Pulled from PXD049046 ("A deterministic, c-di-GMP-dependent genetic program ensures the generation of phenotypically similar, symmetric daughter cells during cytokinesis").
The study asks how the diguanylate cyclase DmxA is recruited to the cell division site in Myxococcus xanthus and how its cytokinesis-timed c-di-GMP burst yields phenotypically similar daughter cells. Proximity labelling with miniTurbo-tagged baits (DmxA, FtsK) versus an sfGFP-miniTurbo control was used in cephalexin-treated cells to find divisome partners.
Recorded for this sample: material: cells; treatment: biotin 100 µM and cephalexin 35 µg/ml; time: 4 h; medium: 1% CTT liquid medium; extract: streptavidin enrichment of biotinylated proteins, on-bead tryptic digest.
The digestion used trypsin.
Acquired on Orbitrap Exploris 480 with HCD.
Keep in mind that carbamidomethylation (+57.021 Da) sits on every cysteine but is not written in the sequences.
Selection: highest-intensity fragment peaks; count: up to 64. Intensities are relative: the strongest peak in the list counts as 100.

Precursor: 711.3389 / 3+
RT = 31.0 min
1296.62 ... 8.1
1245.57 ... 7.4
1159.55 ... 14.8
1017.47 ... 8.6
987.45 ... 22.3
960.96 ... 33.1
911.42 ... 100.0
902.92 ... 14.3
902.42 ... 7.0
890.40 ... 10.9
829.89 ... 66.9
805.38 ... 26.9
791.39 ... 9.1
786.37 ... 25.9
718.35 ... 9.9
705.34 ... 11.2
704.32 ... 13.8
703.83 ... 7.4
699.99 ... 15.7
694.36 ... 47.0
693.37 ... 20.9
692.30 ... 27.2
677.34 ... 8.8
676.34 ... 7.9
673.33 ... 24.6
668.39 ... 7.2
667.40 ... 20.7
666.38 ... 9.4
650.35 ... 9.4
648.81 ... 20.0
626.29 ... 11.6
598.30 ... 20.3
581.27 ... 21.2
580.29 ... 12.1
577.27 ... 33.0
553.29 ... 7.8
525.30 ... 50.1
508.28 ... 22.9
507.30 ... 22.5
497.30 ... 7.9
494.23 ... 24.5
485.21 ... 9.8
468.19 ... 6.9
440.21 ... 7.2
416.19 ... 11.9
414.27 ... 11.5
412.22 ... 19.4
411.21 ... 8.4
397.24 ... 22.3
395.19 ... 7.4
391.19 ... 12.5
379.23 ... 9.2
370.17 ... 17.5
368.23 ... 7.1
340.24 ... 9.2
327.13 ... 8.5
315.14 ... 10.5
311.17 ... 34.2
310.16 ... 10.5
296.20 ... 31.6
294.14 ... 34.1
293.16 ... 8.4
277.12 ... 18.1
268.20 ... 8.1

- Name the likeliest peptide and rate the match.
  1. NPVYSFQHK(bio)LDWTDR (high, 90%)

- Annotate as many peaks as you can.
  b3-H2O at 293.16, b3-NH3 at 294.14, b3 at 311.17, y3 at 391.19, y4 at 577.27, y8^2 at 648.81, y14^3 at 673.33, y5 at 692.30, y9-H2O^2 at 703.83, y9-NH3^2 at 704.32, prec-H2O^3 at 705.34, y10^2 at 786.37, y6 at 805.38, y11^2 at 829.89, y12-H2O^2 at 902.42, y12-NH3^2 at 902.92, y12^2 at 911.42, y13^2 at 960.96, y7 at 1159.55, y8 at 1296.62